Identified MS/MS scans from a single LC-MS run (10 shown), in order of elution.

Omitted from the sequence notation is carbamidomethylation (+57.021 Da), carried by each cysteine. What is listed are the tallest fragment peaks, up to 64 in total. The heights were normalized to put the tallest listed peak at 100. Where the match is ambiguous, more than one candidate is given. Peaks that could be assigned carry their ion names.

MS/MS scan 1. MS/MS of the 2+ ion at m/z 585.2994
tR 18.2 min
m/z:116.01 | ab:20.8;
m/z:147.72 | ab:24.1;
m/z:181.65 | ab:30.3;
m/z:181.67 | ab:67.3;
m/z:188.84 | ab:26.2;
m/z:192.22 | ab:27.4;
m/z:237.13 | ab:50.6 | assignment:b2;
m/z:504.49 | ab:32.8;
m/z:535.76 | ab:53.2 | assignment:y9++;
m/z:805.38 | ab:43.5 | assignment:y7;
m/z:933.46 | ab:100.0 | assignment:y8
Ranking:
- VHKDDGTEIR, probability 0.90
Chemical formula: C48H80N16O18 | Precursor error: +0.5 ppm | Matched intensity: 52% | Protein match: Elongation factor 4 (lepA, P9WK97) | Order not fixed by the main ion series: D4-R10

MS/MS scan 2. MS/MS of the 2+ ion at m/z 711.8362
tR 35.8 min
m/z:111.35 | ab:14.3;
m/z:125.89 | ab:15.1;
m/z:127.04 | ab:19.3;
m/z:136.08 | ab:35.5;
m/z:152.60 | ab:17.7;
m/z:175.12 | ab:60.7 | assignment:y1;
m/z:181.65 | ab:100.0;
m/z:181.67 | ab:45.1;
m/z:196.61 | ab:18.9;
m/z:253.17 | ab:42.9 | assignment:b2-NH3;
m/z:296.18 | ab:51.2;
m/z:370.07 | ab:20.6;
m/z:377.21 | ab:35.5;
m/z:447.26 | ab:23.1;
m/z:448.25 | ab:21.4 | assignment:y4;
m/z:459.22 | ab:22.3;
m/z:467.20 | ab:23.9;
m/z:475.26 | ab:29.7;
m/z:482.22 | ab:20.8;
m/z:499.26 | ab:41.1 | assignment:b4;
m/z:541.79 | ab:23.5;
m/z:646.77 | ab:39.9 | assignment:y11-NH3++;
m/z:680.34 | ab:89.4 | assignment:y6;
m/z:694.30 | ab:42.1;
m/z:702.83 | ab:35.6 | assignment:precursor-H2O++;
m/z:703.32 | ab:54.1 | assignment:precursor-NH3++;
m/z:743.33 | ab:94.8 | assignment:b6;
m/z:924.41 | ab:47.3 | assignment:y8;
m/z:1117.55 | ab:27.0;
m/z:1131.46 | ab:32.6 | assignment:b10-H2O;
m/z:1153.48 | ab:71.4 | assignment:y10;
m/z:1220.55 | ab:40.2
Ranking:
- LRNDEDMTSSVR, probability 0.90
Chemical formula: C55H95N19O23S | Precursor error: +0.7 ppm | Matched intensity: 50% | Protein match: Conserved protein (Rv1593c, O06597) | Order not fixed by the main ion series: L1-R2, N3-D4, E5-D6, M7-T8, S9-V11

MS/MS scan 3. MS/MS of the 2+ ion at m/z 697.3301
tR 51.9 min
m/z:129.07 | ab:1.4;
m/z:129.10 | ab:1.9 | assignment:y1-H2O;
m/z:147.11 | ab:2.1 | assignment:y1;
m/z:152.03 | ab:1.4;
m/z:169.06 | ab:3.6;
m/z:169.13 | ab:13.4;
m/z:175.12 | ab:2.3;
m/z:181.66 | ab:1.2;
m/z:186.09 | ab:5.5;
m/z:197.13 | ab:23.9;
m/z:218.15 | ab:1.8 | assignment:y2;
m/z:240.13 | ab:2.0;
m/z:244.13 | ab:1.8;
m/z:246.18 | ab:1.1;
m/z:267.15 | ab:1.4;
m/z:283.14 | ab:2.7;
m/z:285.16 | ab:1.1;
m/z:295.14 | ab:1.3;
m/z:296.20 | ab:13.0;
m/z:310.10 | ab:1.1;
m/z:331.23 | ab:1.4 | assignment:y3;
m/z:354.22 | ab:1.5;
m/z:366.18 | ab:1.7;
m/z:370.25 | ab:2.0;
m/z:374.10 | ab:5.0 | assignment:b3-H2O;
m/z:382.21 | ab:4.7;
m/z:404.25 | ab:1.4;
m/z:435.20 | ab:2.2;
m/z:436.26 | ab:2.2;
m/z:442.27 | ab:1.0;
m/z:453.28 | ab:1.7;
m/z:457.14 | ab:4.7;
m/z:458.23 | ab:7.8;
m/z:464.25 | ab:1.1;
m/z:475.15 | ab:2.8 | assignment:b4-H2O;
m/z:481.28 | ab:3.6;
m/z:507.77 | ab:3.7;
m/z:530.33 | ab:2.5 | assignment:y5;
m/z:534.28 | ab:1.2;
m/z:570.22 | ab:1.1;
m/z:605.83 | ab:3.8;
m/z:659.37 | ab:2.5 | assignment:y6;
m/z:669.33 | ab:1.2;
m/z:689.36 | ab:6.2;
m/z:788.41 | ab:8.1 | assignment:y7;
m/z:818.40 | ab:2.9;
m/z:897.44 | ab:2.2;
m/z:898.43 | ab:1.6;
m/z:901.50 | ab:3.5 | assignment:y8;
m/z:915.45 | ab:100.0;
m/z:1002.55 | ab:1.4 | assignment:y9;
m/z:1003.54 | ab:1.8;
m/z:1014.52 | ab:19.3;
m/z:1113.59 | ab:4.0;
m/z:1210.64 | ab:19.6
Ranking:
- EDM[Oxidation]TLEEAQIAK, probability 0.90
Chemical formula: C57H96N14O24S | Precursor error: +1.0 ppm | Matched intensity: 10% | Protein match: Cyclopropane mycolic acid synthase MmaA2 (mmaA2, Q79FX6) | Order not fixed by the main ion series: E1-M3, A8-Q9

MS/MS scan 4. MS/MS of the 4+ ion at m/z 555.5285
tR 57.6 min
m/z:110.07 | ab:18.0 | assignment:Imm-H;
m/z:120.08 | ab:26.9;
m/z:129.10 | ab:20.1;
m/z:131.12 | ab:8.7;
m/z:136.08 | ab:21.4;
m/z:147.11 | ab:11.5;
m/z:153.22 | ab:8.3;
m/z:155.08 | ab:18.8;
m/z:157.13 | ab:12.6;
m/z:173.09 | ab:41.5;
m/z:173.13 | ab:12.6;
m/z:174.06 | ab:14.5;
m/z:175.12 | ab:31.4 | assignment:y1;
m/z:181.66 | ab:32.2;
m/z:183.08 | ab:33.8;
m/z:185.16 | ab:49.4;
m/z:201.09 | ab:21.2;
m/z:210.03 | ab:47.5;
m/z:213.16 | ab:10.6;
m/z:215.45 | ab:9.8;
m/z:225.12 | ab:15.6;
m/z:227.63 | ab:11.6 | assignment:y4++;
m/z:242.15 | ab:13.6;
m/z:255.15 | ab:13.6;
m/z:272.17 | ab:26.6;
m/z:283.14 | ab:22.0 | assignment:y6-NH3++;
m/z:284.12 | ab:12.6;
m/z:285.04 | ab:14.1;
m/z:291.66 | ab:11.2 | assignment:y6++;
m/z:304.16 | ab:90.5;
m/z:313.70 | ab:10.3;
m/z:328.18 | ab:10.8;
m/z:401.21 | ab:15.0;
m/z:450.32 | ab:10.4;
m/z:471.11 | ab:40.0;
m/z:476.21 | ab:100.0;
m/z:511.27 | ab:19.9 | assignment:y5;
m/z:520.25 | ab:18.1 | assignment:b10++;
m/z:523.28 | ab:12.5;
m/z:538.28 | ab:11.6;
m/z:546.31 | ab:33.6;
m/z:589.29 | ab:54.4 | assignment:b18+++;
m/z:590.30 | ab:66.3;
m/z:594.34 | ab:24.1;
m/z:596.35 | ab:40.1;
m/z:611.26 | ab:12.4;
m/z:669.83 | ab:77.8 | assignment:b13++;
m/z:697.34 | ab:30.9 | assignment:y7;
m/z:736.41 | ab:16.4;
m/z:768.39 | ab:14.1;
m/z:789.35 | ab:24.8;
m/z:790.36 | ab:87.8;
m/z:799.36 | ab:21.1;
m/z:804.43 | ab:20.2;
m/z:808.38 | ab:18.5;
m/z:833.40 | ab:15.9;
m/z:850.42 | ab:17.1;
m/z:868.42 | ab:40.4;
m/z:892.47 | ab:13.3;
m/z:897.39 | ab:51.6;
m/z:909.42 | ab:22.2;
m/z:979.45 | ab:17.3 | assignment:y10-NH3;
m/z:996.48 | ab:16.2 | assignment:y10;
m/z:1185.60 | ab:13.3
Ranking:
- ARDSLQSHGSIADLADAGHAAR, probability 0.90
Chemical formula: C90H147N33O33 | Precursor error: +0.4 ppm | Matched intensity: 20% | Protein match: Prephenate dehydrogenase (tyrA, O69721) | Order not fixed by the main ion series: A1-S10, I11-A12, L14-A15, H19-A21

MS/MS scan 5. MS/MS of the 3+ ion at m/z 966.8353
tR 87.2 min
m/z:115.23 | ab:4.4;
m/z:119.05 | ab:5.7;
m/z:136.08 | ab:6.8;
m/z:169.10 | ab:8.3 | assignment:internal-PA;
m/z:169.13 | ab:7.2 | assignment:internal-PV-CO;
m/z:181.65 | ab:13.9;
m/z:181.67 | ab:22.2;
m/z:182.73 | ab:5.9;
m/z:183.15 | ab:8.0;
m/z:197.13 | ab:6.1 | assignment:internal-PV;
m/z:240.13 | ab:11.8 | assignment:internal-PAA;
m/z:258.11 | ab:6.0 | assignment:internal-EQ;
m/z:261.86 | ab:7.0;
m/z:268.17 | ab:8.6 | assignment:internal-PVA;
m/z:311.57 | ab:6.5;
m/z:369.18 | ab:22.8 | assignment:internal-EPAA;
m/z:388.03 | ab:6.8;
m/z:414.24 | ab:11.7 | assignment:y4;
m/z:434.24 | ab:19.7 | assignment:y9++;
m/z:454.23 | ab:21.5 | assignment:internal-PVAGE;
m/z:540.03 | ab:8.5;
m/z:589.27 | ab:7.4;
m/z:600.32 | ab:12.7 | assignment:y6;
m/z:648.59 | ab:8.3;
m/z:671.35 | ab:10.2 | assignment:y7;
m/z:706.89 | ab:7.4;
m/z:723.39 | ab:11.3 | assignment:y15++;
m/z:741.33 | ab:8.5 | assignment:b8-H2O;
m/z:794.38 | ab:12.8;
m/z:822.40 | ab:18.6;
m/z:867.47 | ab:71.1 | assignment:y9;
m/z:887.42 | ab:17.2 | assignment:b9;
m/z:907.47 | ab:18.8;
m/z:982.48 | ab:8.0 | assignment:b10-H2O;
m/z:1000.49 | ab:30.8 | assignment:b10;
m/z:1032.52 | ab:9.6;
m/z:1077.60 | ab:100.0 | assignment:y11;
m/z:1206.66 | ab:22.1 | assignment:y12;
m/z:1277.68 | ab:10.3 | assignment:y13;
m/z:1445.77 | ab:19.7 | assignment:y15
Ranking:
- VATESAAEQIPVAGEPAAEPIPVAGEPAAR, probability 0.90
Chemical formula: C126H204N34O44 | Precursor error: +2.4 ppm | Matched intensity: 71% | Protein match: Uncharacterized membrane protein ArfC (arfC, P9WJG5) | Order not fixed by the main ion series: V1-Q9, P11-E15, P16-A17, P20-I21, P22-V23, G25-E26, P27-R30

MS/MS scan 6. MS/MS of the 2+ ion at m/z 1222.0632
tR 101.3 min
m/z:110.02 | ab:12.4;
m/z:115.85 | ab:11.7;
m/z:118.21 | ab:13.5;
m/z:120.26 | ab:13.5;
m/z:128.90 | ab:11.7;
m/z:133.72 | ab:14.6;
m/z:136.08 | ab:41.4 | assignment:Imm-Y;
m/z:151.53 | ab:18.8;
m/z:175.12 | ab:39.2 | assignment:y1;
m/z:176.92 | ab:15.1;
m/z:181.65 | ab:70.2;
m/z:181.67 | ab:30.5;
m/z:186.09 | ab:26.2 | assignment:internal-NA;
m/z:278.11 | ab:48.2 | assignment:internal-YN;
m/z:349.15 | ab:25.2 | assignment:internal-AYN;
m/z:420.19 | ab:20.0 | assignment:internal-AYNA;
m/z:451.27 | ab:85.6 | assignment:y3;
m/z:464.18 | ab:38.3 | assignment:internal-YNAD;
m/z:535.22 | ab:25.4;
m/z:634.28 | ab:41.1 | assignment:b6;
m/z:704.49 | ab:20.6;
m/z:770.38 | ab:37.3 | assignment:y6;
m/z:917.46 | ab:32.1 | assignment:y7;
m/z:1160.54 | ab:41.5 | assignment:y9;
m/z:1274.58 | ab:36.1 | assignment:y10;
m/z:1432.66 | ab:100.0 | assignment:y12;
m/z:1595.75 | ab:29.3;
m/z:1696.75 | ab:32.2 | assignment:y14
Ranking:
- VAYNADITYGTNNEFGFDYLR, probability 0.90
Chemical formula: C111H155N27O36 | Precursor error: -0.4 ppm | Matched intensity: 69% | Protein match: Protein translocase subunit SecA 1 (secA1, P9WGP5) | Order not fixed by the main ion series: V1-D6, T8-Y9, G10-T11, N13-E14, G16-D18, Y19-L20

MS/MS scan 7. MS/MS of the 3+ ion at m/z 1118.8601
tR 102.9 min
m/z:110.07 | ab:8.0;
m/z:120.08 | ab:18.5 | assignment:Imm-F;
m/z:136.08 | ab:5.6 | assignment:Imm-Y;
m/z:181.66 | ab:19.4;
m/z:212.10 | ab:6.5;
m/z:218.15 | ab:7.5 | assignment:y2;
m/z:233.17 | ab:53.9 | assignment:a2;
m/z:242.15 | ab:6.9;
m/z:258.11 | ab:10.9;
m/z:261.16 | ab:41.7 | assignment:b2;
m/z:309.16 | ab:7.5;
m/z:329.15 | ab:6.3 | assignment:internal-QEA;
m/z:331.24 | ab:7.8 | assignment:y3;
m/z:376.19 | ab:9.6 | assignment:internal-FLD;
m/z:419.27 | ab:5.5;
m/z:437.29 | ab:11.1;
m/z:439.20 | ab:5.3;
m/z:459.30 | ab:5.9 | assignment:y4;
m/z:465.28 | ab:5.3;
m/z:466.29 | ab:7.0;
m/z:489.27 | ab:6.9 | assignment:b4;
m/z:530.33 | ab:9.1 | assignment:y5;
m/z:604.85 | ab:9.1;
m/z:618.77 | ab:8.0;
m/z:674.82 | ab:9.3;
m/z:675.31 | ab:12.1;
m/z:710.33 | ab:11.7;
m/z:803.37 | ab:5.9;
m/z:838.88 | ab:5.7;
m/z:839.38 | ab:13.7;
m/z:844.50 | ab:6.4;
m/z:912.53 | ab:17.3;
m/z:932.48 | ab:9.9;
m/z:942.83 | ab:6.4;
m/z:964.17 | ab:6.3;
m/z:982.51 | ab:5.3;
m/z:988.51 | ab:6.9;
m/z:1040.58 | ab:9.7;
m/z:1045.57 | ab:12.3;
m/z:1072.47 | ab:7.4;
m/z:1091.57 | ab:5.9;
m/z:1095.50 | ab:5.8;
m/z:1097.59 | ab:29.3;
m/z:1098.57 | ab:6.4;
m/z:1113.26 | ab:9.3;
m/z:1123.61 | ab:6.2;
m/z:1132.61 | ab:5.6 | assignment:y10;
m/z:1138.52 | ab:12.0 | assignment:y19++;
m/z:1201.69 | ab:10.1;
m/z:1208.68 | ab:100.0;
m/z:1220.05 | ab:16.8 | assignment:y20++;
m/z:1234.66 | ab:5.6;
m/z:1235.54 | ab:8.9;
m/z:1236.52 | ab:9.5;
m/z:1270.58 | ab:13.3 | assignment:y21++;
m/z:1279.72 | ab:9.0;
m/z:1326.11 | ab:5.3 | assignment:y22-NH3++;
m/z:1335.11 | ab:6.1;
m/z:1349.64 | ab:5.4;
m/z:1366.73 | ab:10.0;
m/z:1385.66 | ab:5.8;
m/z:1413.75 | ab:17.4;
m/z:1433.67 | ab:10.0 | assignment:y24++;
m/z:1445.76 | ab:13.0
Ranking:
- LFLDPTQTYSCAYFERDDMTLQEAQIAK, probability 0.90
Chemical formula: C148H224N36O49S2 | Precursor error: +0.0 ppm | Matched intensity: 31% | Order not fixed by the main ion series: L1-F2, L3-D4, P5-Q7, S10-D18, M19-E23, A27-K28
Looks chimeric with: LAMPSSGNGDAAYLAGEAVAAASAPAGAPATAGIGAVR (3+), giving y10 912.53, y14 1208.68, b13 1235.54, y15 1279.72

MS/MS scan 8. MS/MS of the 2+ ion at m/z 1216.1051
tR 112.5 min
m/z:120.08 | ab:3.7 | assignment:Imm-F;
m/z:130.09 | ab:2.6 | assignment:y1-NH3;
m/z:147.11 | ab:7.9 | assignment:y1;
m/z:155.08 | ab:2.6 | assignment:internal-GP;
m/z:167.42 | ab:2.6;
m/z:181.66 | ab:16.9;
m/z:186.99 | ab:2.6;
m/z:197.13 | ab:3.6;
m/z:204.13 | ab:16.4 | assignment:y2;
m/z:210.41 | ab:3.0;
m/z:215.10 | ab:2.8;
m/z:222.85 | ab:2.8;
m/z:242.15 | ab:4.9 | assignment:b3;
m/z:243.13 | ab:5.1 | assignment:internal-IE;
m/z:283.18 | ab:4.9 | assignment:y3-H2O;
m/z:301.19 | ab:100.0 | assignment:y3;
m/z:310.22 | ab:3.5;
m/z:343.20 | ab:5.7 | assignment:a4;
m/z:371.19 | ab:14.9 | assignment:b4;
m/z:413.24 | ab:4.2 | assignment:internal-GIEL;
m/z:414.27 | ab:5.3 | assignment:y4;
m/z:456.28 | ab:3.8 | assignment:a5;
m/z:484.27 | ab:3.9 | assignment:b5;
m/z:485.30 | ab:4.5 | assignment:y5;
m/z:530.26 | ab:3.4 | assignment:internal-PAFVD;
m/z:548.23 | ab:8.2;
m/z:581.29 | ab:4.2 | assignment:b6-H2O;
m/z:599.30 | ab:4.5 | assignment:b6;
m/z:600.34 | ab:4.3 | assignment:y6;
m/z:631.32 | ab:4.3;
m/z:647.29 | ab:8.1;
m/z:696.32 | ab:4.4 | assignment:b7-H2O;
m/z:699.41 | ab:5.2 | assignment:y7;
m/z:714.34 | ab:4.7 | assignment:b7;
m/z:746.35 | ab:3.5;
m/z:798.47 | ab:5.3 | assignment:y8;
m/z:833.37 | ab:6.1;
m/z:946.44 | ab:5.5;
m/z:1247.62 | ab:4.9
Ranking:
- AGIELDDGPAFVDDFAVVDAIPGK, probability 0.99
Chemical formula: C110H167N25O37 | Precursor error: +0.1 ppm | Matched intensity: 74% | Protein match: Uncharacterized RNA pseudouridine synthase Rv1711 (Rv1711, P9WHQ1) | Order not fixed by the main ion series: A1-I3, G8-A16

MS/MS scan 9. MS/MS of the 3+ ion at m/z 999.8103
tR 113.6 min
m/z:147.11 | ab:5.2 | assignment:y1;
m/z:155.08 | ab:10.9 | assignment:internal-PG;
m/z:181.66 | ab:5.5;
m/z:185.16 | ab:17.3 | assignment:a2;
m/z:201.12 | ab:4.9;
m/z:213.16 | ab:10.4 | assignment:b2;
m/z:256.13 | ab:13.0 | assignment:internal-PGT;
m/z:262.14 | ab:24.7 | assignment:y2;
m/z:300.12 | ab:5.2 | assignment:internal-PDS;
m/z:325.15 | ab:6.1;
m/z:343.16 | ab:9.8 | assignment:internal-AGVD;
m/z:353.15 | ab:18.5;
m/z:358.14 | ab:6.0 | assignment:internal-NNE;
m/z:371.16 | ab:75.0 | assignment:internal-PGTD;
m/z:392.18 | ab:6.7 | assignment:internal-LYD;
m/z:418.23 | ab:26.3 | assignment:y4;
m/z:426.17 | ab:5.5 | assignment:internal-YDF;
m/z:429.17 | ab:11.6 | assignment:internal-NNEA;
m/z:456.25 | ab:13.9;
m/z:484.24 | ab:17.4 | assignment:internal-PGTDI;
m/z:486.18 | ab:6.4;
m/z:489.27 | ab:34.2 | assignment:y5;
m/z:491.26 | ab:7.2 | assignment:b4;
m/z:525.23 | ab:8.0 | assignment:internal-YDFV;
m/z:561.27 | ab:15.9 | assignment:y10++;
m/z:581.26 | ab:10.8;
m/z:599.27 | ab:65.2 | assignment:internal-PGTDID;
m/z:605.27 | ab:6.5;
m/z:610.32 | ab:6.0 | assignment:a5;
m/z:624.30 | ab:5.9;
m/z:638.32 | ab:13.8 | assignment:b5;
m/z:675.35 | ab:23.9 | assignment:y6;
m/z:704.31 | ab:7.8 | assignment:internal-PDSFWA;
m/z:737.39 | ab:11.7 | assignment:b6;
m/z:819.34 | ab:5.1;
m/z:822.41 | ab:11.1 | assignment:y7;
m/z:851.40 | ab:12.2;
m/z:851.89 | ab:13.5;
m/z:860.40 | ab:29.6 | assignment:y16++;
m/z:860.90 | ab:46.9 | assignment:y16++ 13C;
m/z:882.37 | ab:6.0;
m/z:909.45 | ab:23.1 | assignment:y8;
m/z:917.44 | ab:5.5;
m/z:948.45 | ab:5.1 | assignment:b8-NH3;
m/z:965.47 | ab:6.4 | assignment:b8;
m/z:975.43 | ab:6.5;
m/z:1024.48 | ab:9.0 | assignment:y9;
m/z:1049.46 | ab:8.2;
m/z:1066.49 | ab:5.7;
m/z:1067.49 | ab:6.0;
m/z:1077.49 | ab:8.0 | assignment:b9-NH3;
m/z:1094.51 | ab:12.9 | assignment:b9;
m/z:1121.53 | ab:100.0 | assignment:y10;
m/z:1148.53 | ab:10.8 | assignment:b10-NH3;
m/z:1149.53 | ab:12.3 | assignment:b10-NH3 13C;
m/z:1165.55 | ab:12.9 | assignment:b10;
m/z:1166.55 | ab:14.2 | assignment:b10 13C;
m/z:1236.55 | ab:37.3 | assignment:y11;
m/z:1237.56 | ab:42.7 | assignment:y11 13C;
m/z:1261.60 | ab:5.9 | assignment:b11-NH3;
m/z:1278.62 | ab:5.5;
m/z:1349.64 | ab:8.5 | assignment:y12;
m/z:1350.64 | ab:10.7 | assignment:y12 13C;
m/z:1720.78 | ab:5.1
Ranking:
- VLYDFVNNEALPGTDIDPDSFWAGVDK, probability 0.99
Chemical formula: C137H197N31O45 | Precursor error: +0.4 ppm | Matched intensity: 84% | Protein match: Malate synthase G (glcB, P9WK17) | Order not fixed by the main ion series: V1-L2, Y3-D4, P12-D15, G24-V25

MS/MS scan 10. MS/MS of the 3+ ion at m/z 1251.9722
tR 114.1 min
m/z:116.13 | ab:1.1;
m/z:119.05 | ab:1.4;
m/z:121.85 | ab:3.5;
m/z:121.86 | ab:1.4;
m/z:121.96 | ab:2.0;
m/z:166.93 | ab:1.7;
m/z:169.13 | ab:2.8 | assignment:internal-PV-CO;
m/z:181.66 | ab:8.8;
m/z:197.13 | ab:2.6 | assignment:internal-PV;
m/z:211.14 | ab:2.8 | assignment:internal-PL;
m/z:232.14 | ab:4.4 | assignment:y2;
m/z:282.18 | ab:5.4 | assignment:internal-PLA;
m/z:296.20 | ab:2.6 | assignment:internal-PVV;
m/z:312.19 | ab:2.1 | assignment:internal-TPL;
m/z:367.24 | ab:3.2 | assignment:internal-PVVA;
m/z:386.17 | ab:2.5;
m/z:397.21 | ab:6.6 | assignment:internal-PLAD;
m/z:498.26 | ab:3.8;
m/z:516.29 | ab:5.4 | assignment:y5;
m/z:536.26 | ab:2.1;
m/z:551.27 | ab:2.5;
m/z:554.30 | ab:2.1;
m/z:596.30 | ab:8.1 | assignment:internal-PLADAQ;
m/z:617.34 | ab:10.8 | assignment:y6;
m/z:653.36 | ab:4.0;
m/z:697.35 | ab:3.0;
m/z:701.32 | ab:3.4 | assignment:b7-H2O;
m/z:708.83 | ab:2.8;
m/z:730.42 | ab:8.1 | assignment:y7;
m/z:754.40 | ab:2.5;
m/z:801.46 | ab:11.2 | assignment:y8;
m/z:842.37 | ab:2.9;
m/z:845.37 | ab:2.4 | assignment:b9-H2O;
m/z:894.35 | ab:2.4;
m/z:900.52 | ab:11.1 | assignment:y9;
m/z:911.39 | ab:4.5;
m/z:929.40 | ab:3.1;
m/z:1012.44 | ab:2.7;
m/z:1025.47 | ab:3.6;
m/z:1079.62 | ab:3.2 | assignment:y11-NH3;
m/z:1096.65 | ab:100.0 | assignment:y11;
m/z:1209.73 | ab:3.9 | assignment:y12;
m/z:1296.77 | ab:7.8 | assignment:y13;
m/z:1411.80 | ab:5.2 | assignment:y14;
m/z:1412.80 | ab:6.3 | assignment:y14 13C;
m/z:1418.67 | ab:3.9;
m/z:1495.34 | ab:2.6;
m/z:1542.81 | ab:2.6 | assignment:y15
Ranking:
- VGVCMATSGPGATNLVTPLADAQMDSIPVVAITGQVGR, probability 0.90
Chemical formula: C159H269N45O53S3 | Precursor error: +1.3 ppm | Matched intensity: 76% | Protein match: Acetolactate synthase large subunit IlvB1 (ilvB1, P9WG41) | Order not fixed by the main ion series: V1-Q23, P28-V29, G34-V36, G37-R38

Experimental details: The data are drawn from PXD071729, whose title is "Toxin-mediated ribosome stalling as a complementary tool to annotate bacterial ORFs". The sample material stems from Mycobacterium tuberculosis H37Rv. The protease used was trypsin. Spectra from Orbitrap Eclipse.